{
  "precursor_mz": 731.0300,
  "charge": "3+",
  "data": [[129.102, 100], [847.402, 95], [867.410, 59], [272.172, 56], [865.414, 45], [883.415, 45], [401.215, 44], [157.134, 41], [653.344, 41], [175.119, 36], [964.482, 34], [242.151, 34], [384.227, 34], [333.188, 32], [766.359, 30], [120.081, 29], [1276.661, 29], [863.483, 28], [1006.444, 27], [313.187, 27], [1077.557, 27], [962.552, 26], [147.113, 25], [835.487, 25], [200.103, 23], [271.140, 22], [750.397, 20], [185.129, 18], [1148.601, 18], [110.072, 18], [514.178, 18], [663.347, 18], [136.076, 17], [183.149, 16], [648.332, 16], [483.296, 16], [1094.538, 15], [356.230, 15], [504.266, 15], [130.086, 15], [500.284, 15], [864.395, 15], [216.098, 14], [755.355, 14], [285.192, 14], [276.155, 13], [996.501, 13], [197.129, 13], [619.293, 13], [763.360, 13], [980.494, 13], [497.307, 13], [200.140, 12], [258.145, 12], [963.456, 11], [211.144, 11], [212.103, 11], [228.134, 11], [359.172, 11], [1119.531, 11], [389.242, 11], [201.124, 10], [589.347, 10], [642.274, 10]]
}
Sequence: GAIKPGDEDLTNLTFDDLEK - 99%
Calculated monoisotopic mass: 2190.0692 Da; Precursor mass error: -0.5 ppm; Matched intensity: 30%; Peptide ends: one end was not made by the enzyme; Stretches of unproven order: G1-I3, K4-D9
Peaks accounted for: imm. F at 120.081 | y1-H2O at 129.102 | y1-NH3 at 130.086 | y1 at 147.113 | b3 at 242.151 | y2-H2O at 258.145 | y2 at 276.155 | y3 at 389.242 | y4 at 504.266 | int(PGDED) at 514.178 | y5 at 619.293 | y6 at 766.359 | y7 at 867.410 | b9 at 883.415 | y8 at 980.494 | b10 at 996.501 | y9 at 1094.538

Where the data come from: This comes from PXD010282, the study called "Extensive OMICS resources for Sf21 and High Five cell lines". The study's record names Spodoptera frugiperda and Trichoplusia ni. Sample details: strain: Sf21; material: cells; extract: tryptic peptides, high pH reversed-phase prefractionated; method: MaxQuant Andromeda peak list, HCD FTMS. The protease here was trypsin. These are deconvoluted peaks, so an ion of higher charge, the precursor included, can appear at its 1+ m/z.